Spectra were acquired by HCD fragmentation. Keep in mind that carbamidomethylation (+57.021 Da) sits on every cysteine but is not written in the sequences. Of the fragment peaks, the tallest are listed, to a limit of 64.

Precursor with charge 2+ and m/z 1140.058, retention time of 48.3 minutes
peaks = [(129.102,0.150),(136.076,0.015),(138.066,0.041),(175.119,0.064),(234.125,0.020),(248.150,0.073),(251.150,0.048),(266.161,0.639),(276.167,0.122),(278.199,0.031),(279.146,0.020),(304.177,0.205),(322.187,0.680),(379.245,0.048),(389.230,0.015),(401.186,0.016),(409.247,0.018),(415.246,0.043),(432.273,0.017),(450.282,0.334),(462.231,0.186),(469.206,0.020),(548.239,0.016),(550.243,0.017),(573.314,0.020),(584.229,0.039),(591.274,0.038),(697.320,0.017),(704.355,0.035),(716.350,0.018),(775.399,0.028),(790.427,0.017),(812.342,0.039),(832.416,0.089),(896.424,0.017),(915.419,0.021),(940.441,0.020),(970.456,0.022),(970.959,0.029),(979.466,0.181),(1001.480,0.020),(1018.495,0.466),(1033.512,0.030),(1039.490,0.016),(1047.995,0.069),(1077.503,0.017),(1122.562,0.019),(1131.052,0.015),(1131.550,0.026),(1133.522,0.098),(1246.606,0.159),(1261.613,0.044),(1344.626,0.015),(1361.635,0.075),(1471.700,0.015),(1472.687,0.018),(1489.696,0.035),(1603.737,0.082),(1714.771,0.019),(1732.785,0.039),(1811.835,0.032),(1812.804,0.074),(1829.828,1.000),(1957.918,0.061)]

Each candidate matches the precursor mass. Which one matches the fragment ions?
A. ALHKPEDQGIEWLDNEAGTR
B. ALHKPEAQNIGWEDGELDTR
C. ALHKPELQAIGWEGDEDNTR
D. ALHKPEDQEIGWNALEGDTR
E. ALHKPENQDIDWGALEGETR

(E)

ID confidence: 0.99
Annotation: y1+ 175.119, internal LH 251.150, internal HK 266.161, y2+ 276.167, b3-H2O+ 304.177, b3+ 322.187, internal LHK 379.245, b4-H2O+ 432.273, b4+ 450.282, y4+ 462.231, internal PENQ 469.206, internal PENQD 584.229, y5+ 591.274, internal PENQDI 697.320, y6+ 704.355, y7+ 775.399, b7+ 790.427, y8+ 832.416, y16++ 915.419, y17-H2O++ 970.456, y17-NH3++ 970.959, y17++ 979.466, y9+ 1018.495, b9+ 1033.512, y18-NH3++ 1039.490, y18++ 1047.995, precursor-H2O++ 1131.052, precursor-NH3++ 1131.550, y10+ 1133.522, y11+ 1246.606, b11+ 1261.613, y12+ 1361.635, y13+ 1489.696, y14+ 1603.737, y15-H2O+ 1714.771, y15+ 1732.785, y16-H2O+ 1811.835, y16-NH3+ 1812.804, y16+ 1829.828, y17+ 1957.918